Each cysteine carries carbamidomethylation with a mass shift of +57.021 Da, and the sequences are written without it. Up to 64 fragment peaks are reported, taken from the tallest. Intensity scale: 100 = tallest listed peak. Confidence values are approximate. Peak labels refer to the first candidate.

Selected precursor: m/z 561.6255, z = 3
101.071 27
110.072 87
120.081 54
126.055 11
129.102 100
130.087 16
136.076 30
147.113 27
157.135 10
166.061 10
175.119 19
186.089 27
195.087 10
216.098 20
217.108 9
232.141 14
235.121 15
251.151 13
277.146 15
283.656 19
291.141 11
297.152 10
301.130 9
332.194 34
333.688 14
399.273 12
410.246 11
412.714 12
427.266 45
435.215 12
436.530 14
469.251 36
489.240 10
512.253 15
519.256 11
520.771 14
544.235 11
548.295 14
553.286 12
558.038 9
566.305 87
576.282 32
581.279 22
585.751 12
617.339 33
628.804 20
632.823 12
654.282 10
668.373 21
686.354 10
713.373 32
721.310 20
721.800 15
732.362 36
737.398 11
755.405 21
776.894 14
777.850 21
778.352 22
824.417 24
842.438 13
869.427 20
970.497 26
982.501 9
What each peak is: 129.102 y1-H2O, 110.072 Imm-H, 566.305 y5, 120.081 Imm-F, 427.266 b4, 469.251 y4, 332.194 y3, 713.373 y6, 101.071 Imm-Q, 147.113 y1, 186.089 int GQ, 970.497 b10, 668.373 b7, 755.405 b8, 216.098 int SQ, 628.804 y12^2, 283.656 y5^2, 130.087 y1-NH3, 235.121 int PH, 842.438 b9, 412.714 b9-H2O^2, 399.273 a4, 737.398 b8-H2O, 544.235 int PSGSSQ, 297.152 b3-NH3, 195.087 int HG
Possible identities:
#1 KGQLPSGSSQFPHGQK (confident, 99%)
Mods: none
Elemental formula: C73H115N23O23
Theoretical neutral mass: 1681.8536 Da
Matched intensity: 57%
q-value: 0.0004
Protein: Semenogelin-2 (SEMG2, Q02383)
Position in protein: 29-44
Taxon: Homo sapiens
Observed mass: 1681.855 Da
Order not shown by the fragments: K1-L4, P5-G7, G14-Q15

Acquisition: The sample originates from Homo sapiens. Sample details: material: sperm; extract: acid-extracted protamines, gel bands of protamine 1 and 2. Digested with trypsin. Acquisition instrument: Orbitrap Fusion Lumos.